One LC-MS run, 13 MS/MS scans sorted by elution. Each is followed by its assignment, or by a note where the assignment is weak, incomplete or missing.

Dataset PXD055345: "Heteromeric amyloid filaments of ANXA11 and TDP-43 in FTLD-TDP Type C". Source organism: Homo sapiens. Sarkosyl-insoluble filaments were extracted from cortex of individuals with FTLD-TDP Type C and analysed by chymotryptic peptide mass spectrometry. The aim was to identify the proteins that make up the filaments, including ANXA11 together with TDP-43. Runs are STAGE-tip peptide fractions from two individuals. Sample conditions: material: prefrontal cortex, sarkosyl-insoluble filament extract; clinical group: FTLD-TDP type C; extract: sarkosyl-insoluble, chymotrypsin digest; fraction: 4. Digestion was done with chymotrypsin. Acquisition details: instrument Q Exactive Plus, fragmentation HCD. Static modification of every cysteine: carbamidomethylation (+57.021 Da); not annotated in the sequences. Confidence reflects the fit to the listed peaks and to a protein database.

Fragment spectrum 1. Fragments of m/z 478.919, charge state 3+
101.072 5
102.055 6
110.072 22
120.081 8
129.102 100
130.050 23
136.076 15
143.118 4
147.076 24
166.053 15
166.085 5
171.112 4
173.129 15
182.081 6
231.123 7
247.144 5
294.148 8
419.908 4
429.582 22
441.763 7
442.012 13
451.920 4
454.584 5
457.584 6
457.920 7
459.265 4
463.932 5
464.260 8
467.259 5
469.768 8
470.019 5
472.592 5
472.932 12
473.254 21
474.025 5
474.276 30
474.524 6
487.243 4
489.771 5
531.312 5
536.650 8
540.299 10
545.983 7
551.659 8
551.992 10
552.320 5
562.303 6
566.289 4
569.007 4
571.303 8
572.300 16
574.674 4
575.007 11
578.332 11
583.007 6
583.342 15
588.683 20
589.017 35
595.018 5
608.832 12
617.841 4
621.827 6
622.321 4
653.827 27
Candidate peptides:
#1 KYGIEEHGKVKM[+15.9949] (0.99)
PTMs: oxidation on M12 | Share of listed intensity explained: 23% | Source protein: Gap junction alpha-1 protein (GJA1, P17302) | Position in protein: 136-147
Explained peaks:
102.055	Imm-E
110.072	Imm-H
136.076	Imm-Y
166.053	y1
294.148	y2
457.584	p-CH4SO+++
457.920	p-CH4SO+++ 13C
487.243	y8++
540.299	y10-CH4SO++
562.303	b10-H2O++
571.303	b10++
572.300	y10++
578.332	y5
621.827	y11-CH4SO++
653.827	y11++

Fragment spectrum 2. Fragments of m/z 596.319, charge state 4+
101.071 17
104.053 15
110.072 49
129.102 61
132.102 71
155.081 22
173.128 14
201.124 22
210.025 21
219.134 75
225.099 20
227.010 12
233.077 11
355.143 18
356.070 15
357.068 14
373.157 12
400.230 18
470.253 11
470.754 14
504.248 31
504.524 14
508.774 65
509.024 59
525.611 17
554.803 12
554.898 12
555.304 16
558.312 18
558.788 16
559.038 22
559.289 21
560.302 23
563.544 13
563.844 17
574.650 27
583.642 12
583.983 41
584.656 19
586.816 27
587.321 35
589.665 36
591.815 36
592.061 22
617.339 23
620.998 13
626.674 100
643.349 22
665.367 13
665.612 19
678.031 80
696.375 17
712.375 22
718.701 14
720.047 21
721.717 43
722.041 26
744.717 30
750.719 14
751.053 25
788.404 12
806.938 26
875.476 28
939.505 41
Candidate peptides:
#1 RKDKDKKNRSDIGAHQPGMSL via the M+1 peak (0.90)
PTMs: none | Share of listed intensity explained: 46% | Source protein: Septin-8 (SEPTIN8, Q92599) | Position in protein: 422-442
Explained peaks:
101.071	Imm-Q
104.053	Imm-M
110.072	Imm-H
132.102	y1
155.081	int PG
201.124	y2-H2O
219.134	y2
373.157	int PGMS
400.230	b3
504.248	y5
583.983	b15+++
591.815	p-NH3++++
592.061	p-NH3++++ 13C
626.674	b16+++
643.349	b5
678.031	b18+++
721.717	b19+++
750.719	b20+++
751.053	b20+++ 13C
875.476	b15++
939.505	b16++

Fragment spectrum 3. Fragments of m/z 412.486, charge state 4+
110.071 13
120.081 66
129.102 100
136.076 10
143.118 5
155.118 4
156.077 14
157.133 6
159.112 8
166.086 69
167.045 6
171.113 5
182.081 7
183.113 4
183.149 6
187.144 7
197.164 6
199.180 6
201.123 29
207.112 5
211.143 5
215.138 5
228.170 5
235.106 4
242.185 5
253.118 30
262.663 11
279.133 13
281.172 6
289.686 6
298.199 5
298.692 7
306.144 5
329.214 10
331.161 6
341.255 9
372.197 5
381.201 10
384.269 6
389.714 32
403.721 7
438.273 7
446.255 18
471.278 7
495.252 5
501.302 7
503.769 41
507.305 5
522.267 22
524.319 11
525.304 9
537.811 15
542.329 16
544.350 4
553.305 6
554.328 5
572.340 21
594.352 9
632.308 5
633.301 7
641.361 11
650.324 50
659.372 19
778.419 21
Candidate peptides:
#1 KVINSVDIKQSRPY (0.99)
PTMs: none | Share of listed intensity explained: 37% | Source protein: WD repeat-containing protein 1 (WDR1, O75083) | Position in protein: 147-160
Explained peaks:
136.076	Imm-Y
182.081	y1
211.143	b2-NH3
228.170	b2
262.663	b5-H2O++
279.133	y2
341.255	b3
372.197	int QSR
381.201	y6-NH3++
389.714	y6++
438.273	b4-NH3
446.255	y7++
495.252	y8-NH3++
503.769	y8++
522.267	y4
524.319	b5-H2O
525.304	b5-NH3
542.329	b5
553.305	y9++
554.328	b10-H2O++
632.308	y5-H2O
633.301	y5-NH3
650.324	y5
778.419	y6

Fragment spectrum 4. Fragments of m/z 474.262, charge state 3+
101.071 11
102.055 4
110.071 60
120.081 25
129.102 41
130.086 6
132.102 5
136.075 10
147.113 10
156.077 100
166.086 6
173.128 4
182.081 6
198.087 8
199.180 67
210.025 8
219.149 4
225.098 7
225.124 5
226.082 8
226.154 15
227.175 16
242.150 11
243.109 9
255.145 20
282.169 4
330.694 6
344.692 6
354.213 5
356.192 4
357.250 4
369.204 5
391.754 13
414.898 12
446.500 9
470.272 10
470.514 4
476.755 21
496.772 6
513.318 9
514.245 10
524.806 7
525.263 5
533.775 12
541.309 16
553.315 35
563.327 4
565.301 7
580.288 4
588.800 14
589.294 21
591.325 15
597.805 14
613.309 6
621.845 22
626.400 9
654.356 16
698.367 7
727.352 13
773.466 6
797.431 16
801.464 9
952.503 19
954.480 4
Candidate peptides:
#1 LLQNPKNVCVVH (0.99)
PTMs: only the fixed ones | Share of listed intensity explained: 51% | Source protein: Auxilin (DNAJC6, O75061) | Position in protein: 152-163
Explained peaks:
101.071	Imm-Q
110.071	Imm-H
156.077	y1
199.180	a2
226.154	int PK
227.175	b2
242.150	int LQ
243.109	int QN
255.145	y2
354.213	y3
356.192	int LQN
476.755	y8++
514.245	y4
525.263	y9-NH3++
533.775	y9++
589.294	y10-NH3++
597.805	y10++
613.309	y5
698.367	int PKNVCV
727.352	y6
952.503	y8

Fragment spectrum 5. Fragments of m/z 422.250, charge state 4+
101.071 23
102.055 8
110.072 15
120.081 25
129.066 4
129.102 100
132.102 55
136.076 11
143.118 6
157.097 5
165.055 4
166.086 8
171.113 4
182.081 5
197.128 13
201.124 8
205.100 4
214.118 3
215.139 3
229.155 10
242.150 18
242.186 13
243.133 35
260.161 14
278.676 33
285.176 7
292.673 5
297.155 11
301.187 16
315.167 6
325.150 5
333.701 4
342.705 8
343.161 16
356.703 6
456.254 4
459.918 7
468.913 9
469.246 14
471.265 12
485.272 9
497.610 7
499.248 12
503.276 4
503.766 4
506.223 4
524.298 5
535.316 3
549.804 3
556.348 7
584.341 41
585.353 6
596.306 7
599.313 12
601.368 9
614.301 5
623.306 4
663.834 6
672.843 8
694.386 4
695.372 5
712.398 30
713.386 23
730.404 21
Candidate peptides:
#1 KKLITSMRDKAPGQL (0.85)
#2 another sequence or form (0.15)
PTMs: none | Share of listed intensity explained: 36% | Source protein: Talin-1 (TLN1, Q9Y490) | Position in protein: 1645-1659
Explained peaks:
101.071	Imm-Q
129.102	b2++
132.102	y1
242.150	y2-H2O
242.186	b4++
243.133	y2-NH3
260.161	y2
315.167	int DKA
471.265	int RDKA
485.272	y5

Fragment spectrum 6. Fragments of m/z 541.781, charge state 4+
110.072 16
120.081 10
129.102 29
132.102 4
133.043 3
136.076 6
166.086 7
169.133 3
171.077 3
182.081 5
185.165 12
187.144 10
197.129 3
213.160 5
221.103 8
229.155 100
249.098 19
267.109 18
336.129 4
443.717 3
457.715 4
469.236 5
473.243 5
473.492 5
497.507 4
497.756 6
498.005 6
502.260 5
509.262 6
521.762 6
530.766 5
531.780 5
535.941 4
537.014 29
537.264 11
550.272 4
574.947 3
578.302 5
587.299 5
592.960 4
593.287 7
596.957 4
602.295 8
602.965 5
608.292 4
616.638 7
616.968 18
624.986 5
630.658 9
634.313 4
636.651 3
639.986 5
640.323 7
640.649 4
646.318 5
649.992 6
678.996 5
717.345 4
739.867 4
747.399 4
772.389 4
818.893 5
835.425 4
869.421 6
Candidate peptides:
#1 EHSAKGNAHKIMEKCTLPL (0.90)
PTMs: only the fixed ones | Share of listed intensity explained: 37% | Source protein: Succinyl-CoA:3-ketoacid coenzyme A transferase 1, mitochondrial (OXCT1, P55809) | Position in protein: 442-460
Explained peaks:
110.072	Imm-H
132.102	y1
133.043	Imm-C(cam)
229.155	y2
249.098	b2-H2O
267.109	b2
336.129	b3-H2O
457.715	b9-H2O++
521.762	b10-H2O++
530.766	b10++
578.302	b11-H2O++
587.299	b11++
608.292	b16+++
717.345	b13++
772.389	b14-H2O++

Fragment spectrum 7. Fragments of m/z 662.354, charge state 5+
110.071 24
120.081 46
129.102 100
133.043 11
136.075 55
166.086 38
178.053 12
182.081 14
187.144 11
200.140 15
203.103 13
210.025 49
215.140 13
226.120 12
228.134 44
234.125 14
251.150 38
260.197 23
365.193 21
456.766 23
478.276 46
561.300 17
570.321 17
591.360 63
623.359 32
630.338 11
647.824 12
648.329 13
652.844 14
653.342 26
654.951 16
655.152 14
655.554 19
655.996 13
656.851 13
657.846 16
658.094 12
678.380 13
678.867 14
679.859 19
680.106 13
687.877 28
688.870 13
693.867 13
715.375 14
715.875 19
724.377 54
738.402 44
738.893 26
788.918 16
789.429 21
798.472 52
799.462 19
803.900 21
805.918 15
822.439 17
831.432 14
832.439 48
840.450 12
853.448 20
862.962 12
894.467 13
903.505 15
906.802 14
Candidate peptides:
#1 LHNILPQSEEKSAPVSTTETEDKGDVIKKL via the M+1 peak (0.90)
PTMs: none | Share of listed intensity explained: 41% | Source protein: Intermembrane lipid transfer protein VPS13A (VPS13A, Q96RL7) | Position in protein: 1010-1039
Explained peaks:
110.071	Imm-H
200.140	int NI-CO
203.103	int TT
226.120	int PQ
228.134	int NI
251.150	b2
260.197	y2
365.193	b3
478.276	b4
591.360	b5
623.359	y11++
678.867	y12-H2O++
679.859	b12-H2O++
687.877	y12++
715.375	b13-H2O++
715.875	b13-H2O++ 13C
724.377	b13++
738.402	y13++
788.918	y14++
822.439	b15++
832.439	y15++
903.505	b8

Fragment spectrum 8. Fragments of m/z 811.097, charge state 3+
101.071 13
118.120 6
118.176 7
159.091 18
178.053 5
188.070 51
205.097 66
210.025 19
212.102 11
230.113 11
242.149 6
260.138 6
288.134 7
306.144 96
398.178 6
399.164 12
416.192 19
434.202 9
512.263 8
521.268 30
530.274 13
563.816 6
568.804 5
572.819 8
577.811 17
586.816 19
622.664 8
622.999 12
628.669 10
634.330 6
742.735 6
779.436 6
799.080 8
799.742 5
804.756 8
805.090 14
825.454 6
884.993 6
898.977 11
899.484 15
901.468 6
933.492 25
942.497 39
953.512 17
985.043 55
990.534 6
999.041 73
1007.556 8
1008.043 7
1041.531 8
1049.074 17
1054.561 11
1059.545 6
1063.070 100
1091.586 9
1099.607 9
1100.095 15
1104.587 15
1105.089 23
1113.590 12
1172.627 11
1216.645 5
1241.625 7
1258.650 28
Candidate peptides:
#1 RTKIESGEGTIPVRSNASIQTW via the M+1 peak (0.90)
PTMs: none | Share of listed intensity explained: 68% | Source protein: Double-stranded RNA-specific editase 1 (ADARB1, P78563) | Position in protein: 521-542
Explained peaks:
101.071	Imm-Q
159.091	Imm-W
205.097	y1
212.102	int QT-H2O
230.113	int QT
242.149	int IQ
288.134	y2-H2O
306.144	y2
416.192	y3-H2O
434.202	y3
521.268	b10-H2O++
530.274	b10++
577.811	b11-H2O++
586.816	b11++
804.756	p-H2O+++
805.090	p-NH3+++
898.977	b17++
899.484	b17++ 13C
901.468	b8
933.492	b18-H2O++
942.497	b18++
990.534	b19-NH3++
999.041	b19++
1041.531	b10-H2O
1054.561	b20-NH3++
1059.545	b10
1063.070	b20++
1104.587	b21-H2O++
1105.089	b21-NH3++
1113.590	b21++
1172.627	b11
1241.625	y11-NH3
1258.650	y11

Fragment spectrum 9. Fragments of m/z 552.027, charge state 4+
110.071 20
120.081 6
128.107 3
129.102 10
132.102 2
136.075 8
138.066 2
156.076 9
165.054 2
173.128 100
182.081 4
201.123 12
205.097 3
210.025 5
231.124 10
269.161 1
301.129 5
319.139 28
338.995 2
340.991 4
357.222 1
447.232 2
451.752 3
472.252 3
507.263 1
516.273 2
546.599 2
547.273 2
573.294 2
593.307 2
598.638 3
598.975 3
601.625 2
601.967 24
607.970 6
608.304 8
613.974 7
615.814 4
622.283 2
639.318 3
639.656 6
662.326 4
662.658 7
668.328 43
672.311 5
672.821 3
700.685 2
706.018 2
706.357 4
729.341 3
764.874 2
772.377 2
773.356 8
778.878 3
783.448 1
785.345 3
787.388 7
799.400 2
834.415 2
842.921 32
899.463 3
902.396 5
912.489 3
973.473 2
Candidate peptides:
#1 SLSIRDWDEIRGDNVKHY via the M+2 peak (0.98)
PTMs: none | Share of listed intensity explained: 55% | Source protein: Tyrosine-protein kinase Yes (YES1, P07947) | Position in protein: 195-212
Explained peaks:
110.071	Imm-H
136.075	Imm-Y
173.128	a2
182.081	y1
201.123	b2
301.129	y2-H2O
319.139	y2
357.222	int SIR
447.232	y3
472.252	int SIRD
547.273	p-NH3++++
601.625	y14+++
608.304	b10++
615.814	y10++
639.318	y15+++
639.656	y15+++ 13C
668.328	y16+++
706.018	y17+++
706.357	b12-NH3++
772.377	b13++
973.473	b8

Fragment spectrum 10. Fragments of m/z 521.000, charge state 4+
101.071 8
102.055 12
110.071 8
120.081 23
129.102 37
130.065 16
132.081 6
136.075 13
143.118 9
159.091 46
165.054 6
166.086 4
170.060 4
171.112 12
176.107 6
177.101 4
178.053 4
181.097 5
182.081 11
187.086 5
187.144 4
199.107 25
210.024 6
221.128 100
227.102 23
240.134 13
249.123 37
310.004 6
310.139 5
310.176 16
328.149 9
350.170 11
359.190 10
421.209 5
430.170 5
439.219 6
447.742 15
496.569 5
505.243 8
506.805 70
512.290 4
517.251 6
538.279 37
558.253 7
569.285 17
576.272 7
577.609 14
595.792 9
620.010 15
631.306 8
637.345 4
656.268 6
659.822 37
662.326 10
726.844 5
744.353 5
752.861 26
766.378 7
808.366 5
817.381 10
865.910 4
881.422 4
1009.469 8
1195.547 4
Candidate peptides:
#1 TFTPEWGADLRTEHEKY via the M+1 peak (0.99)
PTMs: none | Share of listed intensity explained: 62% | Source protein: Asparaginyl-tRNA synthetase (NARS2, Q96I59) | Position in protein: 338-354
Explained peaks:
102.055	Imm-E
110.071	Imm-H
120.081	Imm-F
136.075	Imm-Y
159.091	Imm-W
171.112	int TP-CO
181.097	int TP-H2O
182.081	y1
199.107	int TP
221.128	a2
227.102	int PE
249.123	b2
310.139	int TPE-H2O
310.176	y2
328.149	int TPE
350.170	b3
359.190	y8+++
421.209	y10+++
430.170	int WGAD
439.219	y3
538.279	y8++
558.253	b5-H2O
576.272	b5
577.609	y14+++
595.792	y9++
631.306	y10++
656.268	int PEWGAD
659.822	y11++
752.861	b13++
817.381	y13++
865.910	y14++

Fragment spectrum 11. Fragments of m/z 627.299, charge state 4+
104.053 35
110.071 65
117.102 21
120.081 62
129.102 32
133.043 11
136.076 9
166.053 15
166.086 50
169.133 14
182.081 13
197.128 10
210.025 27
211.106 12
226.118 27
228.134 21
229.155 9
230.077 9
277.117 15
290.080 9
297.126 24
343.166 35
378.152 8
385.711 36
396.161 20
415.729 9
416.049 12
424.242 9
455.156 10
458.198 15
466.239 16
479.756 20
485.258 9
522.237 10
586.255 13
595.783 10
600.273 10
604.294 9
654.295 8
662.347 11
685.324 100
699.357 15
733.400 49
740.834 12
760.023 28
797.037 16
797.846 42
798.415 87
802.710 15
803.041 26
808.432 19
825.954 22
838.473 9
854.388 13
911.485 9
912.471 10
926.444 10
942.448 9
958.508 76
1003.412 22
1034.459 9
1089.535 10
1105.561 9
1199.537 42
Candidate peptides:
#1 VQARDDILNGSHPVSFDKACEF via the M+1 peak (0.98)
PTMs: only the fixed ones | Share of listed intensity explained: 54% | Source protein: Talin-1 (TLN1, Q9Y490) | Position in protein: 217-238
Explained peaks:
110.071	Imm-H
120.081	Imm-F
133.043	Imm-C(cam)
166.086	y1
169.133	int PV-CO
197.128	int PV
211.106	b2-NH3
228.134	b2
277.117	y2-H2O
290.080	int CE
343.166	b6++
396.161	int NGSH
455.156	y3
458.198	int ARDD
600.273	y10++
654.295	y5
685.324	b6
740.834	y13++
760.023	y20+++
797.846	y14++
798.415	b7
802.710	y21+++
803.041	y21+++ 13C
854.388	y15++
911.485	b8
926.444	b17++
1003.412	y8
1199.537	y10

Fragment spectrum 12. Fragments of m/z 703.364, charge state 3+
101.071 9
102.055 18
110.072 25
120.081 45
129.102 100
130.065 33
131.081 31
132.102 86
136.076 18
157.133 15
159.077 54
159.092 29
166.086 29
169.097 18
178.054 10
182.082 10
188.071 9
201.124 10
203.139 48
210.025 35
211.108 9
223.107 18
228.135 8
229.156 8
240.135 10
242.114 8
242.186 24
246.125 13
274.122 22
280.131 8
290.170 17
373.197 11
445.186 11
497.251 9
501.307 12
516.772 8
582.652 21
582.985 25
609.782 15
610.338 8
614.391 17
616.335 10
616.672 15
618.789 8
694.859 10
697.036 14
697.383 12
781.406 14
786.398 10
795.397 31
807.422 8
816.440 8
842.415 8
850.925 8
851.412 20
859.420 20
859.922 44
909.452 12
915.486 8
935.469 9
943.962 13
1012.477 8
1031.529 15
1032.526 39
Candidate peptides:
#1 LKTSALSDETKNNWEVSAL via the M+2 peak (0.60)
#2 LKTSALSDETKN[+0.9840]NWEVSAL via the M+1 peak (0.15)
#3 LKTSALSDETKNN[+0.9840]WEVSAL via the M+1 peak (0.10)
The 1 Da shift has two readings: isotope or deamidation.
Source protein: DNA-dependent protein kinase catalytic subunit (PRKDC, P78527) | Position in protein: 800-818
Explained peaks for the leading candidate:
102.055	Imm-E
132.102	y1
159.092	Imm-W
203.139	y2
242.186	b2
290.170	y3
501.307	b5
614.391	b6
816.440	b8
859.420	b15++
859.922	b15++ 13C
943.962	b17-NH3++

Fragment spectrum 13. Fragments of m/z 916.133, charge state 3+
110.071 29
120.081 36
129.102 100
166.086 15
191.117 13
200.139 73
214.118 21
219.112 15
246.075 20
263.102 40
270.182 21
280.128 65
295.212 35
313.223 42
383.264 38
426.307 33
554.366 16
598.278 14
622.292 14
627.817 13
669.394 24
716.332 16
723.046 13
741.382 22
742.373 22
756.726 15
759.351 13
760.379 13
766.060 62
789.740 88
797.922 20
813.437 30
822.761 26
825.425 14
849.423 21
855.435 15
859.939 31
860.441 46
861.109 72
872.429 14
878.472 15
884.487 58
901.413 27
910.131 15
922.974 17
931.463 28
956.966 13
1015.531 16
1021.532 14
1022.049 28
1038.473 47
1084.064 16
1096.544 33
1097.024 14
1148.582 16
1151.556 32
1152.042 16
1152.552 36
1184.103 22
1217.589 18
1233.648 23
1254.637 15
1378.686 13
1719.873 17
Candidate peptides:
#1 AKLLQDSGAPDGTLNIIHGQHEAVNF via the M+1 peak (0.99)
PTMs: none | Share of listed intensity explained: 54% | Source protein: Methylmalonate-semialdehyde/malonate-semialdehyde dehydrogenase [acylating], mitochondrial (ALDH6A1, Q02252) | Position in protein: 222-247
Explained peaks:
110.071	Imm-H
120.081	Imm-F
166.086	y1
200.139	b2
214.118	int VN
263.102	y2-NH3
280.128	y2
295.212	b3-H2O
313.223	b3
426.307	b4
554.366	b5
598.278	int PDGTLN
627.817	b13++
669.394	b6
716.332	y6
741.382	b15++
797.922	b16++
813.437	b8
825.425	y15++
849.423	y24+++
884.487	b9
901.413	y8
910.131	p-NH3+++
931.463	y17++
1015.531	b20++
1038.473	y9
1084.064	b21++
1148.582	b22++
1151.556	y10
1152.042	y22-NH3++
1152.552	y22-NH3++ 13C
1184.103	b23++
1233.648	b24++
1254.637	b13
1378.686	y12